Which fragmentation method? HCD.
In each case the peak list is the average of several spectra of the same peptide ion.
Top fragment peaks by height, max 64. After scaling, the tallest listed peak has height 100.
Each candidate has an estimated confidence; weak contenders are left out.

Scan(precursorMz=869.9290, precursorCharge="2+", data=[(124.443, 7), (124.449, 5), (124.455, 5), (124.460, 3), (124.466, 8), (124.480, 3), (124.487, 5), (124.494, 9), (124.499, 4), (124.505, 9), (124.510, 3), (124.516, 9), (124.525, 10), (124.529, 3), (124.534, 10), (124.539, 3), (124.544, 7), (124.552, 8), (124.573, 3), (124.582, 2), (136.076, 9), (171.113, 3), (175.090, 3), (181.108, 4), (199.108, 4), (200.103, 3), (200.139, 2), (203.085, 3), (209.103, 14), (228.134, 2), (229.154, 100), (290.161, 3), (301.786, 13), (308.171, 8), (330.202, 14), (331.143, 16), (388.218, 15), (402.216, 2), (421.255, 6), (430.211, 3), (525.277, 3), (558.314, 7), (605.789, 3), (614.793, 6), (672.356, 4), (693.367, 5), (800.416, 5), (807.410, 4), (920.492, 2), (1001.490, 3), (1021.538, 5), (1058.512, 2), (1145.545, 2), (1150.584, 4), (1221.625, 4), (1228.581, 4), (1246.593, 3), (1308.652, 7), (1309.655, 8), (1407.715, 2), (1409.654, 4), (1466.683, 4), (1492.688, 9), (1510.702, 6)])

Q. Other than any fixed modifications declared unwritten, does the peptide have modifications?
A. No modification to report.

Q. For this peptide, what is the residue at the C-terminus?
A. It is leucine or isoleucine (L/I).

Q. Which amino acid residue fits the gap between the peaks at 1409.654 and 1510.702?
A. That is a gap of 101.048, so it matches threonine (T) (residue mass 101.048).

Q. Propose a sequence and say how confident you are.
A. HAVIHNQSNGSTYTPL
Estimated confidence: secure, 99%

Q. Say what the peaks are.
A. 229.154 y2, 330.202 y3, 209.103 b2, 308.171 b3, 421.255 b4, 558.314 b5, 672.356 b6, 800.416 b7, 1001.490 b9, 1058.512 b10, 1145.545 b11, 1246.593 b12, 1409.654 b13, 1510.702 b14, 290.161 b3-H2O, 1228.581 b12-H2O, 614.793 b12-H2O^2+, 1492.688 b14-H2O, 181.108 a2, 171.113 internal AV, 199.108 internal TP, 136.076 imm. Y

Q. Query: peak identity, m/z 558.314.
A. m/z: 558.314 | Ion: b5 | Description: the first 5 residues (HAVIH), charge 1+